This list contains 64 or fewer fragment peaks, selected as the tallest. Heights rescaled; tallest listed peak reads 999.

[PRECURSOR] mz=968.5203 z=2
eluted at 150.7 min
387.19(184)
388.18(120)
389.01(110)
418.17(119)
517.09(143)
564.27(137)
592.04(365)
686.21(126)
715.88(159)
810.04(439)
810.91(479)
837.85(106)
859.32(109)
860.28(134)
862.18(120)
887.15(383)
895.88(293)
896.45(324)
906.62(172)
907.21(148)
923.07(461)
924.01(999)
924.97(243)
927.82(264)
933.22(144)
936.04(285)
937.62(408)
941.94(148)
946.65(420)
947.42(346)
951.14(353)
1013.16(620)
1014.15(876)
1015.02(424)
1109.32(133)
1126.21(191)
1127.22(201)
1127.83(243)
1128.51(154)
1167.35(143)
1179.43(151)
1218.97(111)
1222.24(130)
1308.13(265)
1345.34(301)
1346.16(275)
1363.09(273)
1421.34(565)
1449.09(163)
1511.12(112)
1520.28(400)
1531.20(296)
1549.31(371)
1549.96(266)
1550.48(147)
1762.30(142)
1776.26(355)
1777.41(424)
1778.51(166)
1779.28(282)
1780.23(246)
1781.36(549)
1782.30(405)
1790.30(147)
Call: (+304.21)-TGEW(+31.99)LPAETLDVIR
Posterior probability: 0.40
Observed mass: 1935.026 Da
Fragment annotation:
m/z 1013.16: y9
m/z 923.07: b5
m/z 810.04: b4
m/z 1549.31: b11
m/z 592.04: b3
m/z 1126.21: y10
m/z 387.19: y3
m/z 1109.32: y10-NH3

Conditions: Organism: Bacillus phage SPO1. The sample: material: phage-infected cell lysate; extract: soluble protein after heat treatment (PISA); multiplexed conditions: buffer control, 3′3′-cGAMP 200 µM, 3′3′-cGG 200 µM; heat gradient 48–58 °C. For digestion, trypsin was used. Acquisition: CID on Orbitrap Eclipse. The fragment scans are low resolution (about ±0.5 m/z).